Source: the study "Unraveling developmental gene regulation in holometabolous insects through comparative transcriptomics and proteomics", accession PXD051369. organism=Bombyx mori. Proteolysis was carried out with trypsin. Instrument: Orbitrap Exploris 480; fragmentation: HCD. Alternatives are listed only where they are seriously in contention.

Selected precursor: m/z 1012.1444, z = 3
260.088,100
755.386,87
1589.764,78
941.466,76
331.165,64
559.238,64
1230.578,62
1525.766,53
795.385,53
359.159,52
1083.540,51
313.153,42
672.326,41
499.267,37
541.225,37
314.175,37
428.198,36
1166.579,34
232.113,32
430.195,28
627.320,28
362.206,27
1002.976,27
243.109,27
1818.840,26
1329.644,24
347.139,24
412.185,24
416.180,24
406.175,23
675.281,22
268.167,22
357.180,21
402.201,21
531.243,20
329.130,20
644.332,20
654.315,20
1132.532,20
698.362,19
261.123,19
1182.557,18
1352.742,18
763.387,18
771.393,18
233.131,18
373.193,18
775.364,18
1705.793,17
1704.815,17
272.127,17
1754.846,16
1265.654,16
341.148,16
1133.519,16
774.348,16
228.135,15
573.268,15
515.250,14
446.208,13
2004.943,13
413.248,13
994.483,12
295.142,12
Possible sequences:
  SDGVAEIVC(cam)VSVNDPYVM(ox)AAWGAQHNTK (confidence 99%)
Modified residues: carbamidomethylation on C9 and oxidation on M18
Elemental formula: C130H200N36O44S2
Calculated mass: 3033.3961 Da
Mass error: +5.0 ppm
Matched intensity: 80%
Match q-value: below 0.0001
Protein: Peroxiredoxin-5 (732921, Q1HQ45)
Measured neutral mass: 3033.411 Da
Residues whose order the peaks leave open: S1-G3, C9-V10, S11-V12, P15-Y16, N26-K28
Labelled peaks:
260.088,100 (b3+)
755.386,87 (y7+)
1589.764,78 (y14+)
941.466,76 (y8+)
331.165,64 (a4+)
559.238,64 (b6+)
1230.578,62 (y11+)
1525.766,53 (y14-CH4SO+)
795.385,53 (y14++)
359.159,52 (b4+)
1083.540,51 (y10+)
313.153,42 (none)
672.326,41 (b7+)
499.267,37 (y4+)
541.225,37 (b6-H2O+)
314.175,37 (AEI internal)
428.198,36 (none)
1166.579,34 (y11-CH4SO+)
232.113,32 (none)
430.195,28 (b5+)
627.320,28 (y5+)
362.206,27 (y3+)
1002.976,27 (y18++)
243.109,27 (none)
1818.840,26 (y16+)
1329.644,24 (y12+)
347.139,24 (C(cam)VS internal)
412.185,24 (b5-H2O+)
416.180,24 (SVND internal)
406.175,23 (none)
675.281,22 (none)
268.167,22 (none)
357.180,21 (GVAE internal)
402.201,21 (a5+)
531.243,20 (a6+)
329.130,20 (C(cam)VS-H2O internal)
644.332,20 (a7+)
654.315,20 (b7-H2O+)
1132.532,20 (y20++)
698.362,19 (y6+)
261.123,19 (none)
1182.557,18 (none)
1352.742,18 (none)
763.387,18 (y14-CH4SO++)
771.393,18 (b8+)
233.131,18 (none)
373.193,18 (IVC(cam) internal)
775.364,18 (none)
1705.793,17 (b16+)
1704.815,17 (y15+)
272.127,17 (DGV internal)
1754.846,16 (y16-CH4SO+)
1265.654,16 (y12-CH4SO+)
341.148,16 (b4-H2O+)
1133.519,16 (none)
774.348,16 (none)
228.135,15 (GVA internal)
573.268,15 (none)
515.250,14 (none)
446.208,13 (VC(cam)VS internal)
2004.943,13 (y18+)
413.248,13 (none)
994.483,12 (y9-H2O+)
295.142,12 (none)